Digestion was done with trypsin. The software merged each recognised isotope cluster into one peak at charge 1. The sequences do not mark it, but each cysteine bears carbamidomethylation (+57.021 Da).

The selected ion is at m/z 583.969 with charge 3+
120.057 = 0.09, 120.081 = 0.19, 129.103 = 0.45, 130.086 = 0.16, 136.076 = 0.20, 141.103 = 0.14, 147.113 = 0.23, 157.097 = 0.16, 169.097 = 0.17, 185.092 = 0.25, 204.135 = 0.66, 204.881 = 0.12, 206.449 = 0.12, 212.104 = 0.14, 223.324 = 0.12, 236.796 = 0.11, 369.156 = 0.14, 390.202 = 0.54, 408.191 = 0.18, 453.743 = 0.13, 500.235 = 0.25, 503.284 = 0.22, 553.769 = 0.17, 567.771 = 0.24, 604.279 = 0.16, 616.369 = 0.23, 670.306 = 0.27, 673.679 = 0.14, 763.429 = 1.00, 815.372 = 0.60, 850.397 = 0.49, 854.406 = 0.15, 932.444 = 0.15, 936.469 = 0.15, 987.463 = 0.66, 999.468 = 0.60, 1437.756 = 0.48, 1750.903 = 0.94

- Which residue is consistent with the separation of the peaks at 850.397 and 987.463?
  Taking the difference yields 137.066, in agreement with histidine (H), residue mass 137.059.

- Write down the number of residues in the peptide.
  It contains 16 residues.

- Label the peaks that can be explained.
  120.08 imm. F | 129.10 y1-H2O | 130.09 y1-NH3 | 147.11 y1 | 157.10 a2 | 185.09 b2 | 204.14 y2 | 390.20 y4 | 503.28 y5 | 567.77 b10++ | 616.37 y6 | 763.43 y7 | 850.40 b8 | 987.46 b9 | 1437.76 y13

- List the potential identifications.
  1. SPQHESLAHFLIGEGK - 0.99

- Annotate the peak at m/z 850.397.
  Peak m/z 850.397 -> b8: the first 8 residues (SPQHESLA), charge 1+.